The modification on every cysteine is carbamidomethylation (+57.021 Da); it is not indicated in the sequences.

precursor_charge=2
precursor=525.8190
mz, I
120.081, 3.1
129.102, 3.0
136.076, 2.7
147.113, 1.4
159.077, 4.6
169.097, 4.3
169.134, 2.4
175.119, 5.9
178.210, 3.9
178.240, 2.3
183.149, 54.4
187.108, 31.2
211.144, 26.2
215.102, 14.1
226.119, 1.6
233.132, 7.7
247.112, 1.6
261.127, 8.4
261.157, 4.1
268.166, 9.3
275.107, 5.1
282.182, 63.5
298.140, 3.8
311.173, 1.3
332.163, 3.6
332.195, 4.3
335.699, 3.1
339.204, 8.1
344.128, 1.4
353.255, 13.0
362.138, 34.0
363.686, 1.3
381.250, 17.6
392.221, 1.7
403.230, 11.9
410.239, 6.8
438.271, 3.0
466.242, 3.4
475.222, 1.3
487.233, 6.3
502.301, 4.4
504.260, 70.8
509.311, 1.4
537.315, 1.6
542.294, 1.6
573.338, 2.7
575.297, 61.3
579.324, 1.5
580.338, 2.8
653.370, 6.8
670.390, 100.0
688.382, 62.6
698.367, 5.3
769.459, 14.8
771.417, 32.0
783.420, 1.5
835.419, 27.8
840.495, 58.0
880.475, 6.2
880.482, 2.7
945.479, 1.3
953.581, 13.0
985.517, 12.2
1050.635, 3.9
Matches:
1. PIAVPAVAANK (near certain)
Chemical formula: C48H83N13O13 | Error: +0.1 ppm | Explained intensity: 49% | Backbone bonds with an ion: 10 of 10 | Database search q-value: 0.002 | From protein: Nuclear pore complex protein Nup153 (LOC113506133, A0A7E5WVF1) | Species: Trichoplusia ni | Order not fixed by the main ion series: none
Annotated peaks:
- y1, 147.11
- y2, 261.16
- y3, 332.20
- y4, 403.23
- y5, 502.30
- y6, 573.34
- y7, 670.39
- y7²⁺, 335.70
- y8, 769.46
- y9, 840.50
- y10, 953.58
- b2, 211.14
- b3, 282.18
- b4, 381.25
- y1-H2O, 129.10
- y7-NH3, 653.37
- a2, 183.15
- a4, 353.26
- parent, 1050.64
- int PA, 169.10
- int AVP, 268.17
- int AVPA, 339.20
- int PAVAA, 410.24

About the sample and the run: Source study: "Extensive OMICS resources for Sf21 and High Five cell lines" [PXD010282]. Species in the dataset: Spodoptera frugiperda and Trichoplusia ni. Protease: trypsin. Fragment peaks have been charge-reduced to 1+ wherever their charge could be determined.